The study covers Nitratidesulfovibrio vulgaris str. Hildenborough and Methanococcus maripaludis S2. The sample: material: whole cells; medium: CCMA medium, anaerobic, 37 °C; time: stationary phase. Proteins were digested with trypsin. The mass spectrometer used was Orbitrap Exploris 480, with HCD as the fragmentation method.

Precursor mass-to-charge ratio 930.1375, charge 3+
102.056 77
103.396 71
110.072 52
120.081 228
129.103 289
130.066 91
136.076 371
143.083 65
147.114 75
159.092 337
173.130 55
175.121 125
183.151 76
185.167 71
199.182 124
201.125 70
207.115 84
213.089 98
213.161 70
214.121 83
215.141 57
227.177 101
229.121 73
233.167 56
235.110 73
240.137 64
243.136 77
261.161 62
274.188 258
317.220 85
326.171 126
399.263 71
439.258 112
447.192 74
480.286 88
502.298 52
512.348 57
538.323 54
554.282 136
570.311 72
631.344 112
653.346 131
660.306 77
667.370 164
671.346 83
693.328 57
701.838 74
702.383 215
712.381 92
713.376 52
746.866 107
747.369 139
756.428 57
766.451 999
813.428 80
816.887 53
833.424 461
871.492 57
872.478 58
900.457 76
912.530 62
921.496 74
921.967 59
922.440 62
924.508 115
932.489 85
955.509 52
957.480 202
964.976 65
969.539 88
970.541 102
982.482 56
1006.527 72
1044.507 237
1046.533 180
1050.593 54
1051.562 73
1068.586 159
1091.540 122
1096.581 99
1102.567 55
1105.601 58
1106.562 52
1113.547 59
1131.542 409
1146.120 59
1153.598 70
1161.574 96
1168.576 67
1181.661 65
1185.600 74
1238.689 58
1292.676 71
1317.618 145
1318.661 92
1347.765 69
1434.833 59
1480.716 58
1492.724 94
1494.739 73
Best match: LDPDLLVGTVEGSPSFDNVMAELDVR
How sure: almost certain
PTMs: none
Formula: C121H194N30O43S
Calculated monoisotopic mass: 2787.3637 Da
Precursor error: +9.7 ppm
Cleavages seen: 16 of 25
Protein: Sirohydrochlorin cobaltochelatase CbiKP (cbiKp, Q72EC8)
Protein's organism: Nitratidesulfovibrio vulgaris
Precursor neutral mass: 2787.391 Da
Annotated peaks:
| m/z | ion |
|---|---|
| 102.056 | immonium E |
| 120.081 | immonium F |
| 175.121 | y1 |
| 201.125 | a2 |
| 229.121 | b2 |
| 243.136 | y4-NH3++ |
| 274.188 | y2 |
| 326.171 | b3 |
| 439.258 | int(PDLL) |
| 447.192 | int(PSFD) |
| 502.298 | y4 |
| 538.323 | int(PDLLV) |
| 554.282 | b5 |
| 631.344 | y5 |
| 660.306 | int(PSFDNV) |
| 667.370 | b6 |
| 702.383 | y6 |
| 746.866 | y13++ |
| 747.369 | y13++ 13C |
| 766.451 | b7 |
| 833.424 | y7 |
| 924.508 | b9 |
| 932.489 | y8 |
| 1046.533 | y9 |
| 1161.574 | y10 |
| 1492.724 | y13 |
Looks chimeric with: ILTALVNDEVLEYWSSGSTTMYGLK, 3+, precursor 930.80. Ions: y1 147.114, b2 227.177, y3 317.220, b4 399.263, y4 480.286, b5 512.348, y7 813.428, y8 900.457, y9 957.480, y10 1044.507, y11 1131.542, y12 1317.618